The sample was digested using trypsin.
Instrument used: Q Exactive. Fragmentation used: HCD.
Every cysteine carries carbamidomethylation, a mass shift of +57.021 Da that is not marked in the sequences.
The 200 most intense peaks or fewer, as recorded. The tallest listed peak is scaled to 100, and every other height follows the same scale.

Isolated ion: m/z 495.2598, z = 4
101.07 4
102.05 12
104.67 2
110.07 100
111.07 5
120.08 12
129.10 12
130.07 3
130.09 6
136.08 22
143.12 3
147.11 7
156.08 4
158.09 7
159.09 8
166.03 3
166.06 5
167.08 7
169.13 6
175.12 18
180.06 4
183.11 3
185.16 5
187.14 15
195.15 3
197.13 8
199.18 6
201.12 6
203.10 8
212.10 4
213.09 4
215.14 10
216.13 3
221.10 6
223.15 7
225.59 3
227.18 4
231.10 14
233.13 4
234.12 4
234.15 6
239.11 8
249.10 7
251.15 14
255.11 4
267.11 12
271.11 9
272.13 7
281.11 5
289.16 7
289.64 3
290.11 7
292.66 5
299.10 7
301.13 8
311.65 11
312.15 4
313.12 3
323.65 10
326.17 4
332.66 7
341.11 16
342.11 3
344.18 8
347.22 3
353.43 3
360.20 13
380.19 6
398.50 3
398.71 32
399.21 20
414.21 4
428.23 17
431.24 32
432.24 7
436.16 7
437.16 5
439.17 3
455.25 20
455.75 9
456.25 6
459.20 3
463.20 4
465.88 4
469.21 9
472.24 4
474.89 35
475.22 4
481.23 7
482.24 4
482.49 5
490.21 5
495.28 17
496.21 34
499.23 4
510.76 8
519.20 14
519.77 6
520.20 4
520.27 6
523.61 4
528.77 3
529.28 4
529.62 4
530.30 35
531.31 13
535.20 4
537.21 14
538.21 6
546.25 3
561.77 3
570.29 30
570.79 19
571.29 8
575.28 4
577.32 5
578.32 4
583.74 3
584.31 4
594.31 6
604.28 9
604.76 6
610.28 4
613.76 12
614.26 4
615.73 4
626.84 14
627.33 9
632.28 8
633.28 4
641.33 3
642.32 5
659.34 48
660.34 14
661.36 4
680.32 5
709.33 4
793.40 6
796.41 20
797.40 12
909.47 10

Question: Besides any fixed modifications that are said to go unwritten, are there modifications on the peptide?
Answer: No, there is none to report.

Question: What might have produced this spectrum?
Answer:
* NPYHTLLTELHEVAANR - 99%

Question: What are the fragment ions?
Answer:
102.05: imm. E
110.07: imm. H
111.07: imm. H isotope
136.08: imm. Y
158.09: y1-NH3
175.12: y1
187.14: internal TL-CO
197.13: internal TL-H2O
199.18: internal LL-CO
203.10: internal TE-CO
212.10: b2
213.09: internal TE-H2O
215.14: internal TL
221.10: internal HT-H2O
223.15: internal LH-CO
227.18: internal LL
231.10: internal TE
239.11: internal HT
249.10: internal HE-H2O
251.15: internal LH
267.11: internal HE
272.13: y2-NH3
289.16: y2
301.13: internal YH
326.17: internal LTE-H2O
344.18: internal LTE
360.20: y3
380.19: internal ELH
398.71: y7(2+)
399.21: y7(2+) isotope
414.21: y4-NH3
431.24: y4
432.24: y4 isotope
455.25: y8(2+)
455.75: y8(2+) isotope
456.25: y8(2+) 2nd isotope
481.23: internal TELH
482.24: internal TELH isotope
499.23: internal PYHT
510.76: y9-H2O(2+)
519.77: y9(2+)
520.27: y9(2+) isotope
530.30: y5
531.31: y5 isotope
561.77: y10-NH3(2+)
570.29: y10(2+)
570.79: y10(2+) isotope
571.29: y10(2+) 2nd isotope
626.84: y11(2+)
627.33: y11(2+) isotope
641.33: y6-H2O
642.32: y6-NH3
659.34: y6
660.34: y6 isotope
709.33: b6-NH3
796.41: y7
909.47: y8

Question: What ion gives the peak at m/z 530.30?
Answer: The annotation at m/z 530.30 is y5, which stands for the last 5 residues (VAANR), charge 1+.